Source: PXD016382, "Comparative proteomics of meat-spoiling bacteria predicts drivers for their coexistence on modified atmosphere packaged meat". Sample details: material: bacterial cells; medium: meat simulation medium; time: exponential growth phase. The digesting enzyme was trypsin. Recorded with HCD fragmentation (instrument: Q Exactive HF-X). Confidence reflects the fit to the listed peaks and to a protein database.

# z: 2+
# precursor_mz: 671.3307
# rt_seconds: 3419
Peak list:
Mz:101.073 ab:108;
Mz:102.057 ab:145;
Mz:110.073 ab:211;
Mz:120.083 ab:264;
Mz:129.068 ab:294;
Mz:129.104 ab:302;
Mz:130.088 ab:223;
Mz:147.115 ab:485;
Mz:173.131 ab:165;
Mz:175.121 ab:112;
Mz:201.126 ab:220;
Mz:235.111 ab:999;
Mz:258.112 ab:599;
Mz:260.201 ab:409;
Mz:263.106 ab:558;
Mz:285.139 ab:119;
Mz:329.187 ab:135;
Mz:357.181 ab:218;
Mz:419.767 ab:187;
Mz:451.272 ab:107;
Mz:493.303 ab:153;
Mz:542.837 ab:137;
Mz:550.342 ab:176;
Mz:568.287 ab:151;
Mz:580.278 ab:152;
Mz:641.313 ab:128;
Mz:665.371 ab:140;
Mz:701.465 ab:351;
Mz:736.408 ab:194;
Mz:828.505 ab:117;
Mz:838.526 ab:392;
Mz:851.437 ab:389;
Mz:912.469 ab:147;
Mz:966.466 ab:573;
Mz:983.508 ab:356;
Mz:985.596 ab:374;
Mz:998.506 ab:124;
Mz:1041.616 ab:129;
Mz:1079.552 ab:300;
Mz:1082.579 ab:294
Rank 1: DFLDDADVLYR (99%)
Formula: C60H88N14O21
Intensity explained: 36%
From protein: Dihydrofolate reductase (CKN69_10295, A0A2R8A0C8)
Protein positions: 105-115
Measured neutral mass: 1340.647 Da
Order not fixed by the main ion series: D1-F2, L9-Y10
Marked peaks: {"y1": 175.12, "y3": 451.27, "y4": 550.34, "y5": 665.37, "y6": 736.41, "y7": 851.44, "y8": 966.47, "y9": 1079.55, "b2": 263.11, "a2": 235.11, "immonium F": 120.08}